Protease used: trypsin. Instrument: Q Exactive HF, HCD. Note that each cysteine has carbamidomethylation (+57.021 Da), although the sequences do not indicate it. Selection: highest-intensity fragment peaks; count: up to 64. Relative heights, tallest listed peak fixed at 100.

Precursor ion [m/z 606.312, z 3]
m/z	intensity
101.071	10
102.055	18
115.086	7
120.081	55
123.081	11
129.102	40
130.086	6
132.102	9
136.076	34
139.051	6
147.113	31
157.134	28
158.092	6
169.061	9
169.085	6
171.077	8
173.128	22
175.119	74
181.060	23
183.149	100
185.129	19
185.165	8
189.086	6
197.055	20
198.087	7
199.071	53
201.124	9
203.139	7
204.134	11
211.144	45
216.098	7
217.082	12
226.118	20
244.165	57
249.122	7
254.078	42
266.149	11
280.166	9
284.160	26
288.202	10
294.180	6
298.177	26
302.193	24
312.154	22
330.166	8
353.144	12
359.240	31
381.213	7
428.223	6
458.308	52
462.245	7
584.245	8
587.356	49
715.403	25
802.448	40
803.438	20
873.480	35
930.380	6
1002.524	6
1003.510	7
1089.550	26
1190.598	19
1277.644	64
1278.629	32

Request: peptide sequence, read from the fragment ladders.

Neutral precursor mass: 1815.914 Da, from m/z 606.312 at charge 3+.

y ions, from the C-terminus, starting at water plus a proton (19.018):
y1 175.119: +156.101 = R
y2 288.202: +113.083 = L/I
y3 359.240: +71.038 = A
y4 458.308: +99.068 = V
y5 587.356: +129.048 = E
y6 715.403: +128.047 = Q
y7 802.448: +87.045 = S
y8 873.480: +71.032 = A
y9 1002.524: +129.044 = E
y10 1089.550: +87.026 = S
y11 1190.598: +101.048 = T
y12 1277.644: +87.046 = S
Remaining mass between the last y ion and MH+: 539.28 = an open gap

The b ladder begins at 1.007 (a proton) and is read from the N-terminus:
b2 217.082: +216.075 = maybe D + T, or E + S; order not shown
b3 330.166: +113.084 = L/I

From b 330.166, y 1277.644 and the neutral mass: 210.12 = maybe L/I + P; order not shown

Sequence with mass gaps: {216.075}L{210.12}STSEASQEVALR. Mass does not tell L from I, so L stands for either.

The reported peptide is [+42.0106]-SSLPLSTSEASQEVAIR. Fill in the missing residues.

- [+42.0106]-SS: calculated 216.075, observed 216.075
- PL: calculated 210.137, observed 210.12
Calculated mass 1815.921 Da; observed 1815.914 Da.

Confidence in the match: 0.99
Explained peaks: y1+ (175.119); y12+ (1277.644); b2-H2O+ (199.071); y4+ (458.308); y5+ (587.356); y7+ (802.448); y8+ (873.480); y3+ (359.240); y10+ (1089.550); internal SLP (298.177); y6+ (715.403); b3-H2O+ (312.154); y11+ (1190.598); a1+ (102.055); b2+ (217.082); y2+ (288.202); immonium Q (101.071); internal SLP-H2O (280.166); b3+ (330.166); y9+ (1002.524); y5++ (294.180); a2+ (189.086); y1-NH3+ (158.092)